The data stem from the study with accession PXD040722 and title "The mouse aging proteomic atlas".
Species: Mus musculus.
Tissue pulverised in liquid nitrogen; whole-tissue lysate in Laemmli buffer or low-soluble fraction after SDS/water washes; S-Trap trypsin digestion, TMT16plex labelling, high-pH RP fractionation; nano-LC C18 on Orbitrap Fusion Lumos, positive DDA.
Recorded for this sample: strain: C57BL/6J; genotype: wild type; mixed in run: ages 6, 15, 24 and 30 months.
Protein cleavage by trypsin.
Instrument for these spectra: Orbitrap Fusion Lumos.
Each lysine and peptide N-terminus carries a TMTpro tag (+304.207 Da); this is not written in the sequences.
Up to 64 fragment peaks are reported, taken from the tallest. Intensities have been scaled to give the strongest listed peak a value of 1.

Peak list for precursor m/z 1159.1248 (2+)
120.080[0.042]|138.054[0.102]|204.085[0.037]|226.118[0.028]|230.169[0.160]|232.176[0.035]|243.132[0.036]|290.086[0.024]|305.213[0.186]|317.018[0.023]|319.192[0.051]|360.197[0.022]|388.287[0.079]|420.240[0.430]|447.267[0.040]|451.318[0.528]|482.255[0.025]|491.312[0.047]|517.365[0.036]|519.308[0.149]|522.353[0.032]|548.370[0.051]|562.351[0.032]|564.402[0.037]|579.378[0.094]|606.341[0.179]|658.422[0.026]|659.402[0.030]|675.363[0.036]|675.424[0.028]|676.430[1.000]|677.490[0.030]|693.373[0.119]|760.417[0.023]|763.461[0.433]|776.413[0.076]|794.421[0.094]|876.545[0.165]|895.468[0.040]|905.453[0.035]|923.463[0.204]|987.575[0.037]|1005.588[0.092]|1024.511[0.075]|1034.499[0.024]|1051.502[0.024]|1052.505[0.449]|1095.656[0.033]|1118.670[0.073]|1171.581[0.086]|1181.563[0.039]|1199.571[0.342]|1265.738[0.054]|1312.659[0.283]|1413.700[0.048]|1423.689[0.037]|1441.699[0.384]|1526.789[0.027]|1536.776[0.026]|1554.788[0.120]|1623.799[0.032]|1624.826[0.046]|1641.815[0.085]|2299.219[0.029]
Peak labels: imm. F at 120.080, int. PQ at 226.118, int. LE at 243.132, cleaved tag at 305.213, b1 at 420.240, y1 at 451.318, a2 at 491.312, b2 at 519.308, y2-NH3 at 562.351, y2 at 579.378, b3 at 606.341, y3-H2O at 658.422, y3-NH3 at 659.402, b4-H2O at 675.363, y3 at 676.430, b4 at 693.373, y4 at 763.461, b5-H2O at 776.413, b5 at 794.421, y5 at 876.545, a6 at 895.468, b6-H2O at 905.453, b6 at 923.463, y6-H2O at 987.575, y6 at 1005.588, a7 at 1024.511, b7-H2O at 1034.499, b7 at 1052.505, y7 at 1118.670, a8 at 1171.581, b8-H2O at 1181.563, b8 at 1199.571, y8 at 1265.738, b9 at 1312.659, a10 at 1413.700, b10-H2O at 1423.689, b10 at 1441.699, a11 at 1526.789, b11-H2O at 1536.776, b11 at 1554.788, b12-H2O at 1623.799, b12 at 1641.815
Call: DVSSTEEFLELSPQK
Estimated confidence: 99%
PTMs: only the fixed ones | Theoretical neutral mass: 2316.2346 Da | Precursor mass error: +0.2 ppm | Share of listed intensity explained: 87% | Bond coverage: 14 of 14 | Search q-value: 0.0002 | From protein: Gigaxonin (Gan, Q8CA72) | Precursor neutral mass: 2316.235 Da | Order not shown by the fragments: none